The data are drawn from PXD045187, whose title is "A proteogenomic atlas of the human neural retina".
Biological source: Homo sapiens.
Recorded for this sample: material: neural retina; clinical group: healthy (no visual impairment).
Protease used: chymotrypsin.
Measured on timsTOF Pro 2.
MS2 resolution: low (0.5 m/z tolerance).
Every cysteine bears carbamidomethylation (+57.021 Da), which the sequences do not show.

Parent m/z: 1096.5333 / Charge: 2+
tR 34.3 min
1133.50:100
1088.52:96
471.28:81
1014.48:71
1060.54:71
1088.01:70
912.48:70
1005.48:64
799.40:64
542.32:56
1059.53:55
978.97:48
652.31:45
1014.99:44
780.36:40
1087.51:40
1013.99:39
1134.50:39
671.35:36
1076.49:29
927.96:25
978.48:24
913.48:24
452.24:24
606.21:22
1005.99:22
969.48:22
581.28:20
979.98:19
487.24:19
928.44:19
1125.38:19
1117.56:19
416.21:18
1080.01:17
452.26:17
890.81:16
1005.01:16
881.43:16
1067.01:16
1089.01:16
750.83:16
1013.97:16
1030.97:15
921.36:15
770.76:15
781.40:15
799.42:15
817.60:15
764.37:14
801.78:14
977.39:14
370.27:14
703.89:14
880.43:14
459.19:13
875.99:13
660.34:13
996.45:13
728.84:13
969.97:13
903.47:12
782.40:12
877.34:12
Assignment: DGKAVAEQLFGPQAQAENTAF, 0.99
Mass error: -1.1 ppm
Matched intensity: 40%
Backbone bonds with an ion: 12 of 20
From protein: Retinaldehyde-binding protein 1 (RLBP1, P12271)
Residues: 297-317
Taxon: Homo sapiens
Order not fixed by the main ion series: D1-V5, P12-A14, N18-A20
Fragment assignments: y4 452.24, b5 471.28, b6 542.32, y5 581.28, y6 652.31, b7 671.35, y7 780.36, b8 799.40, b9 912.48, b9 iso1 913.48, b20^2 1013.99, b10 1059.53, y10 1076.49, parent-H2O^2 1087.51, y11 1133.50, y11 iso1 1134.50